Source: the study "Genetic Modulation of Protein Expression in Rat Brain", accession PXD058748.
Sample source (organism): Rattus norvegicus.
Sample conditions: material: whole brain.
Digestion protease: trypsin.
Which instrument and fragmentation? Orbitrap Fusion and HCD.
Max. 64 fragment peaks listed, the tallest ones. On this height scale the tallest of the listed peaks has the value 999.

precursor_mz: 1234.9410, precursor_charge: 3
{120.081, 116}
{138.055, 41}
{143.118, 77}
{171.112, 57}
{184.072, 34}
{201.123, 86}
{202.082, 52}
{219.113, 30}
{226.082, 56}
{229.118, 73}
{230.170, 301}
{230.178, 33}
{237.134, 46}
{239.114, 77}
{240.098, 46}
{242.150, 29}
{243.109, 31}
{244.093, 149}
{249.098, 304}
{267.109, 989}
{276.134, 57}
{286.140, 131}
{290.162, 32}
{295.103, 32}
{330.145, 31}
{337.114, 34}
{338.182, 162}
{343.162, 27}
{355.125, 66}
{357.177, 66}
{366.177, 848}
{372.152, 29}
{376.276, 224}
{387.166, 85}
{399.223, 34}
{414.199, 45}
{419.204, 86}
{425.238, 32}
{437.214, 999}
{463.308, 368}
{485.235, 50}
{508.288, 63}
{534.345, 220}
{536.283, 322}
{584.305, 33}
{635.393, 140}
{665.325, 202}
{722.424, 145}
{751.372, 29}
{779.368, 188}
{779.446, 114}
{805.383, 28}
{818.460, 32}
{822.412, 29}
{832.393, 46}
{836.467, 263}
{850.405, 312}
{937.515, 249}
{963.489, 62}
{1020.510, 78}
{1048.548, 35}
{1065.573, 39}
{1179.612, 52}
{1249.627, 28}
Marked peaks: 437.214: b4, 267.109: b2, 366.177: b3, 463.308: y2, 536.283: b5, 850.405: b8, 249.098: b2-H2O, 230.170: whole tag, 836.467: y7, 937.515: y8, 376.276: y1, 534.345: y3, 665.325: b6, 779.368: b7, 338.182: a3, 244.093: internal EN, 722.424: y5, 635.393: y4, 286.140: internal GLD, 120.081: imm. F, 779.446: y6, 201.123: internal VE-CO, 419.204: b4-H2O, 1020.510: b10, 239.114: a2, 143.118: internal VA-CO, 229.118: internal VE, 357.177: internal LDQ, 508.288: a5, 963.489: b9, 171.112: internal VA, 276.134: internal QF, 226.082: internal EN-H2O, 202.082: internal NS, 1179.612: y10, 485.235: internal LDQQ, 832.393: b8-H2O, 237.134: internal HV, 414.199: internal AVEN, 1065.573: y9, 1048.548: y9-NH3, 184.072: internal NS-H2O, 399.223: internal VAVE, 818.460: y7-H2O, 243.109: internal NQ, 219.113: b4^2+, 242.150: internal ALG, 751.372: a7, 822.412: a8, 372.152: internal DQQ, 343.162: internal VEN
Interpretation: [Acetyl]-SHVAVENALGLDQQFAGLDLNSSDNQTGGSTASK[TMT6plex]
How sure: 0.99
Chemical formula: C152[13C]4H249N44[15N]O59 | Calculated monoisotopic mass: 3701.7972 Da | Precursor error: +1.1 ppm | Matched intensity: 94% | Backbone bonds with an ion: 19 of 33 | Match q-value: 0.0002 | From protein: RNA helicase (Ddx3x, D4ADE8) | Neutral mass: 3701.801 Da | Order not shown by the fragments: S1-H2, L11-D24